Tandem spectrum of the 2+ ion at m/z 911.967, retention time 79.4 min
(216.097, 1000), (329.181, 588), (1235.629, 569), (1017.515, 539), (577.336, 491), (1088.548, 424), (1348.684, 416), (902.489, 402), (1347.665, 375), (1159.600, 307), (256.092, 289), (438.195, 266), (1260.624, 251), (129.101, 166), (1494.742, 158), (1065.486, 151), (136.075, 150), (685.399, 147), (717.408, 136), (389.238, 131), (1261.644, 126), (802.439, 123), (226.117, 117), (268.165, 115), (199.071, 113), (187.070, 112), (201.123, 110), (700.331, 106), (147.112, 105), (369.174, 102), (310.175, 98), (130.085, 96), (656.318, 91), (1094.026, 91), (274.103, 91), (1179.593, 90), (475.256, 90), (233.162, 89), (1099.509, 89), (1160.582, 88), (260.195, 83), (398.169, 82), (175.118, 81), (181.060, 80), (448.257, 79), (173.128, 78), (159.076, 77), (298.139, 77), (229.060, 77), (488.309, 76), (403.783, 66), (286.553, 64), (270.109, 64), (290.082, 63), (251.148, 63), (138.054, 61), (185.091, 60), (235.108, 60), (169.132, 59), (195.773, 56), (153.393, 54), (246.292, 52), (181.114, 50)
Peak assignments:
129.101 → y1-H2O
130.085 → y1-NH3
147.112 → y1
159.076 → internal-AD-CO
187.070 → internal-AD
199.071 → b2-NH3
216.097 → b2
235.108 → internal-FS
260.195 → y2
329.181 → b3
389.238 → y3
488.309 → y4
717.408 → y6
902.489 → y8
1017.515 → y9
1088.548 → y10
1159.600 → y11
1260.624 → y12
1347.665 → y13
1494.742 → y14
Best match: SQIFSTAADGQTQVEIK [0.99]
Chemical formula: C78H127N21O29
Theoretical neutral mass: 1821.9109 Da
Backbone bonds with an ion: 13 of 16
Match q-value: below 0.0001
From protein: DnaK (MEDL_37204, A0A8S3T4L3)
Location: 467-483
Organism: Mytilus edulis
Observed mass: 1821.919 Da
Stretches of unproven order: S1-Q2, G10-Q11, T12-Q13

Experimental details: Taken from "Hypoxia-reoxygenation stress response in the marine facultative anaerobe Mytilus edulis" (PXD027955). Source species: Mytilus edulis. Sample details: material: digestive gland mitochondria; extract: phosphoprotein enrichment; treatment: hypoxia-reoxygenation (10 min anoxia, 15 min reoxygenation). Digest: trypsin. Measured on Q Exactive.